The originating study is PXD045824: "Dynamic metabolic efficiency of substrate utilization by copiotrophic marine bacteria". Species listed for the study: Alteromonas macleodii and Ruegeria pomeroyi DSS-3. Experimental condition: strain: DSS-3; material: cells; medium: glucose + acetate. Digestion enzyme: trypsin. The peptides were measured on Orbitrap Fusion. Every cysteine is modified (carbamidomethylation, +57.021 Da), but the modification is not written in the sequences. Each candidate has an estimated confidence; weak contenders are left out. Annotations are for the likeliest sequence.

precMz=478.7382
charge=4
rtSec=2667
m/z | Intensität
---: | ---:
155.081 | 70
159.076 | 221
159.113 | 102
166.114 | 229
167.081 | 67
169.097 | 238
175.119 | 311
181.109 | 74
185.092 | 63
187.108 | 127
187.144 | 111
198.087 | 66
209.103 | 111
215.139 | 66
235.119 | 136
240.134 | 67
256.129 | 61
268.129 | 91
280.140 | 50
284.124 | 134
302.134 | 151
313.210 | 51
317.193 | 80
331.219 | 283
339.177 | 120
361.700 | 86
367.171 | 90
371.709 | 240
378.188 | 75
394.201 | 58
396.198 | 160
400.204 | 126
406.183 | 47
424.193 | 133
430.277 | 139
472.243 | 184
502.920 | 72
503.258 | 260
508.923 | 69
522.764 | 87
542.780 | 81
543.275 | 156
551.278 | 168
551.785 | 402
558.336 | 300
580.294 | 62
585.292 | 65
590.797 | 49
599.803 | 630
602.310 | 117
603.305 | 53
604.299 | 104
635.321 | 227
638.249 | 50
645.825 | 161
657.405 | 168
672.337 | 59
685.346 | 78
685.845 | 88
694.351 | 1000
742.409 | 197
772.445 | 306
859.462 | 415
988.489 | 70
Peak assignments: y1 = 175.119, y2 = 331.219, y2 2+ = 166.114, y5 2+ = 361.700, y8 2+ = 503.258, y9 2+ = 551.785, y10 2+ = 602.310, y11 2+ = 645.825, y12 2+ = 694.351, y13 3+ = 508.923, y16 3+ = 585.292, y17 3+ = 604.299, b2 = 159.076, y2-H2O = 313.210, y8-NH3 = 988.489, y9-H2O 2+ = 542.780, y9-NH3 2+ = 543.275, y12-H2O 2+ = 685.346, y12-NH3 2+ = 685.845, int. AAH = 280.140, int. PGE = 284.124, int. SAAH = 367.171
Matches:
1. TGSAAHPSTPPGEIYDRR, 0.99
Molecular formula: C81H126N26O28
Error: +0.1 ppm
Matched intensity: 41%
Bonds covered: 11 of 17
Protein: Phospholipid/glycerol acyltransferase domain-containing protein (SPO0716, Q5LVI5)
Location: 10-27
Organism: Ruegeria pomeroyi
Order not fixed by the main ion series: S3-A5, P11-E13, I14-D16